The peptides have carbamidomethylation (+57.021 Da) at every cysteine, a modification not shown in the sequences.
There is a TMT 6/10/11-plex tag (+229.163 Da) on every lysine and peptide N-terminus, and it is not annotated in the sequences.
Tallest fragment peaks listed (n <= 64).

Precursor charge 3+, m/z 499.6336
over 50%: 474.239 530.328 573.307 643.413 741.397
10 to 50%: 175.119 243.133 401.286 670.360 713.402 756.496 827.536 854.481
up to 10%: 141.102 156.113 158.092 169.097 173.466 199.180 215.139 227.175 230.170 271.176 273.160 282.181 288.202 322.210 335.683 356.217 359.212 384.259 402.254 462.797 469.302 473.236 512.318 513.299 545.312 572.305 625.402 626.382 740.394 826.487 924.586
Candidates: {"EDVPAILELIR": 0.99}
PTMs: only the fixed ones
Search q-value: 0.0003
Organism: Chaetomium thermophilum
Neutral mass: 1495.879 Da
Annotation:
y1 175.119
y2 288.202
y3 401.286
y4 530.328
y5 643.413
y5^2 322.210
y6 756.496
y7 827.536
y8 924.586
y8^2 462.797
b1 359.212
b2 474.239
b3 573.307
b4 670.360
b5 741.397
b6 854.481
y1-NH3 158.092
y2-NH3 271.176
y3-NH3 384.259
y4-H2O 512.318
y4-NH3 513.299
y5-H2O 625.402
y5-NH3 626.382
a3 545.312
a5 713.402
a6 826.487
int. PA-CO 141.102
int. PA 169.097
int. IL-CO 199.180
int. LE-CO 215.139
int. IL 227.175
int. LE 243.133
int. PAI 282.181
int. ILE 356.217
int. ILEL 469.302
cleaved tag 230.170

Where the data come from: Sample: Thermochaetoides thermophila. Sample details: strain: CGMCC 3.17990; material: mycelium; medium: CCM medium; time: 3 days growth; temperature: 30, 50 and 55 °C mixed in one TMT set; fraction: 18. The protease here was trypsin. Mass spectrometer: Q Exactive Plus. Fragmentation method: HCD.